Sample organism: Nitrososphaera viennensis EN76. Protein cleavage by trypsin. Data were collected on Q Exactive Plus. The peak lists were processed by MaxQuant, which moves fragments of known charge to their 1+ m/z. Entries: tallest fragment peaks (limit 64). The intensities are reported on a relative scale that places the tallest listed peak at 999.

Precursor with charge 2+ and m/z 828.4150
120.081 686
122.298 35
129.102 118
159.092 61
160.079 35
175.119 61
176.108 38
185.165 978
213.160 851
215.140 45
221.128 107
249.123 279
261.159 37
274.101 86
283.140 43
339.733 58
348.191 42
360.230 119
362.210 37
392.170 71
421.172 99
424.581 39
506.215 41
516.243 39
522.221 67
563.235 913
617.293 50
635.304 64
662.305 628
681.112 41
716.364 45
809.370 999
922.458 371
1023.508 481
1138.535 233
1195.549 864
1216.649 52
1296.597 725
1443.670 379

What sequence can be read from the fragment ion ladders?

The precursor appears at m/z 828.4150 with charge 2+; its neutral mass is 1654.815 Da.

y ladder, read from the C-terminal end, beginning with water plus a proton (19.018):
y1 175.119: +156.101 = R
y3 392.170: +217.051 = a gap that could be C(+57.02) + G
y4 506.215: +114.045 = N
y5 563.235: +57.020 = G
y6 662.305: +99.070 = V
y7 809.370: +147.065 = F
y8 922.458: +113.088 = L/I
y9 1023.508: +101.050 = T
y10 1138.535: +115.027 = D
y11 1195.549: +57.014 = G
y12 1296.597: +101.048 = T
y13 1443.670: +147.073 = F
The last y ion falls 212.15 short of MH+, which corresponds to a gap that could be L/I + V

b series from the N-terminal end, starting value H+ (1.007):
b2 213.160: +212.153 = a gap that could be L/I + V
b3 360.230: +147.070 = F

Result: (212.153 Da)FTGDTLFVGN(217.051 Da)R, incomplete where a mass is shown. I and L are not distinguished.

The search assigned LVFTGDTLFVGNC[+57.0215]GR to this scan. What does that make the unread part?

212.153 = LV (calculated 212.152)
217.051 = C[+57.0215]G (calculated 217.052)
Peptide mass: 1654.814 Da (calculated).

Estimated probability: 0.99
Peak annotations: 175.119 y1 +R; 392.170 y3 +C[+57.0215]G; 506.215 y4 +N; 563.235 y5 +G; 662.305 y6 +V; 809.370 y7 +F; 922.458 y8 +L; 1023.508 y9 +T; 1138.535 y10 +D; 1195.549 y11 +G; 1296.597 y12 +T; 1443.670 y13 +F; 213.160 b2 +LV; 360.230 b3 +F; 716.364 b7-H2O; 185.165 a2; 215.140 internal TL; 221.128 internal FT-CO; 249.123 internal FT; 261.159 internal LF; 274.101 internal TGD; 348.191 internal VFT; 362.210 internal TLF; 421.172 internal FTGD; 120.081 imm(F)